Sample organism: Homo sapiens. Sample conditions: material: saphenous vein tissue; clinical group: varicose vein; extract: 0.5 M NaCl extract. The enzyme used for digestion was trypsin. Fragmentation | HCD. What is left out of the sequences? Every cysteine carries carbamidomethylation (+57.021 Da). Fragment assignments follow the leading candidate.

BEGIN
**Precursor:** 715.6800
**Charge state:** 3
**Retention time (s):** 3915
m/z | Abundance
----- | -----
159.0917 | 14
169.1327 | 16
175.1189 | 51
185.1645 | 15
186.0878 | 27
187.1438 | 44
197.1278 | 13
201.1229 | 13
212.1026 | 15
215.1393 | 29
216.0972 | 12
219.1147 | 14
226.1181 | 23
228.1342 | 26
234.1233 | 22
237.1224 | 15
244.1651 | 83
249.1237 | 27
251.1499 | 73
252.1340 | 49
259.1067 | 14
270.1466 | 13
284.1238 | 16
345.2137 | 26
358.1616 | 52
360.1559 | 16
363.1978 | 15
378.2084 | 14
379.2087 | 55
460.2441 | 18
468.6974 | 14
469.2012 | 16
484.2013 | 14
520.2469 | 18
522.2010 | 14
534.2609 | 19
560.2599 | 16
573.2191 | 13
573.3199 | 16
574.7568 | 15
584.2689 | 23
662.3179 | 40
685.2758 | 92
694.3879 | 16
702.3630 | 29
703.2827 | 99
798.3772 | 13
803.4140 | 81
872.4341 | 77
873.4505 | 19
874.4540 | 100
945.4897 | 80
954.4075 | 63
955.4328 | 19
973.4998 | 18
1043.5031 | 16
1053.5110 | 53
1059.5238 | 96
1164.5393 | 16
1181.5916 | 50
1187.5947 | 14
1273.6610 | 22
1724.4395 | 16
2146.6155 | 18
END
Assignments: 244.1651 -> y2 +PK; 345.2137 -> y3 +T; 460.2441 -> y4 +D; 573.3199 -> y5 +L; 702.3630 -> y6 +E; 803.4140 -> y7 +T; 874.4540 -> y8 +A; 945.4897 -> y9 +A; 1059.5238 -> y10 +N; 1273.6610 -> y12 +TI; 703.2827 -> b6; 484.2013 -> b4-H2O; 685.2758 -> b6-H2O; 954.4075 -> b9-H2O; 534.2609 -> b10-H2O(2+); 662.3179 -> b13-H2O(2+); 186.0878 -> int(NA); 187.1438 -> int(TI-CO); 197.1278 -> int(TI-H2O); 212.1026 -> int(NP); 215.1393 -> int(TI); 228.1342 -> int(IN); 252.1340 -> int(PAT-H2O); 270.1466 -> int(PAT); 358.1616 -> int(ELD)
ID: EDKESNPATINAATELDTPK isolated at M+1 - high, 85% or another sequence or form - very low, 15%
Chemical formula: C89H146N24O37
Protein match: Tenascin (TNC, P24821)
Position in protein: 970-989
Observed mass: 2144.018 Da (M+1 peak)